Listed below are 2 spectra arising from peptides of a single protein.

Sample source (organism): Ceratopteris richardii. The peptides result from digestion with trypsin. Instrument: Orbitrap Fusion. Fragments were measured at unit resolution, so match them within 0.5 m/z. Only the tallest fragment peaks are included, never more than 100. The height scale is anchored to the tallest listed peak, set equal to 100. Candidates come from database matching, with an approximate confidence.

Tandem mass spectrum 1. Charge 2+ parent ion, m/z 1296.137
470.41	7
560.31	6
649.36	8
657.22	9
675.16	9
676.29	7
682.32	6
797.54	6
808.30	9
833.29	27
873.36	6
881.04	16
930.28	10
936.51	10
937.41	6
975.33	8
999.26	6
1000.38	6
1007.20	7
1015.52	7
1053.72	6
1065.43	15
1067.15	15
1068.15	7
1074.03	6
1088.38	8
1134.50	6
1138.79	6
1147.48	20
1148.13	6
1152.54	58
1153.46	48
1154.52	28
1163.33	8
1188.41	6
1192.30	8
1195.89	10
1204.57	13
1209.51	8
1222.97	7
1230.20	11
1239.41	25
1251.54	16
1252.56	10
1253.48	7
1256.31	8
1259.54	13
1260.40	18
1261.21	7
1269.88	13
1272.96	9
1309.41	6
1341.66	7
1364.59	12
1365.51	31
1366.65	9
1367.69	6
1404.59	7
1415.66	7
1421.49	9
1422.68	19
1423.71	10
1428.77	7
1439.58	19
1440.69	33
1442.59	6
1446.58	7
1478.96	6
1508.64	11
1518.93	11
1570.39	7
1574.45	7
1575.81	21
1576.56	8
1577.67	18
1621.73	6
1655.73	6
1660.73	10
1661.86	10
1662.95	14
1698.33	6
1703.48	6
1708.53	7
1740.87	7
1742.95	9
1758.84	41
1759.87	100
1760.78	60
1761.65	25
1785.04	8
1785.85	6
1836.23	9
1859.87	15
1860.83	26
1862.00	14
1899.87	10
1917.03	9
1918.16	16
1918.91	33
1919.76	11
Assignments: 657.22 b6-H2O+ | 675.16 b6+ | 808.30 y7+ | 833.29 b8+ | 936.51 y9+ | 937.41 y9+ 13C | 1015.52 y20++ | 1065.43 y10+ | 1134.50 y11-H2O+ | 1152.54 y11+ | 1153.46 y11+ 13C | 1209.51 b12-H2O+ | 1251.54 y12+ | 1252.56 y12+ 13C | 1364.59 y13+ | 1655.73 b16+ | 1740.87 y17-H2O+ | 1758.84 y17+ | 1859.87 y18+ | 1899.87 y19-NH3+ | 1917.03 y19+
Putative IDs: {"DALFDIGTPSPILVSEGANTM(+15.99)DVGR": "confident"}

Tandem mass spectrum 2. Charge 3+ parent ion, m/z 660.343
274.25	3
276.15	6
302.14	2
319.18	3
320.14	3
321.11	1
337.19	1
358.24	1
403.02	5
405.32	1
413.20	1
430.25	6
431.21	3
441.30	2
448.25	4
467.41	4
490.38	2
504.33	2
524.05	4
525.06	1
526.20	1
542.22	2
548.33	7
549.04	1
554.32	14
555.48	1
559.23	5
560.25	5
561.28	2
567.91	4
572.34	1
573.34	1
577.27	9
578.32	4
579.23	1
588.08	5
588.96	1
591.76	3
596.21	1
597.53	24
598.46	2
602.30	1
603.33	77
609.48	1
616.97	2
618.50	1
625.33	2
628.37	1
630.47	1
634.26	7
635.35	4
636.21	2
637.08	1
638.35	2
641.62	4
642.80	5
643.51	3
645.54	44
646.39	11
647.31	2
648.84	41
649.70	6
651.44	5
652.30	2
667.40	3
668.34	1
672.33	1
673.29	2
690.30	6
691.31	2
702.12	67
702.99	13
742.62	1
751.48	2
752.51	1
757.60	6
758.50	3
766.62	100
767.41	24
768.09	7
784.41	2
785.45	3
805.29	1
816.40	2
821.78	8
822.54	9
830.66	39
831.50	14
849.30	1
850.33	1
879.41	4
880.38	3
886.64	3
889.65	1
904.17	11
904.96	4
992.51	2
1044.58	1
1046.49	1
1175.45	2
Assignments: 302.14 b3-H2O+ | 320.14 b3+ | 430.25 b4-H2O+ | 448.25 b4+ | 554.32 y14+++ | 559.23 b5-H2O+ | 560.25 b5-NH3+ | 561.28 b5-NH3+ 13C | 577.27 b5+ | 578.32 b5+ 13C | 603.33 y15+++ | 645.54 y11++ | 690.30 b6+ | 691.31 b6+ 13C | 702.12 y12++ | 766.62 y13++ | 830.66 y14++ | 904.17 y15++
Putative IDs: {"GDFQELDQLESVKPFVK": "confident"}

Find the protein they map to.
2-hydroxyacyl-CoA lyase (KP509_25G075700, A0A8T2RUJ0).

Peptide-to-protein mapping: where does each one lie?
GDFQELDQLESVKPFVK (108-124), DALFDIGTPSPILVSEGANTMDVGR (385-409).

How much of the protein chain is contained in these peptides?
42/569 residues (7%).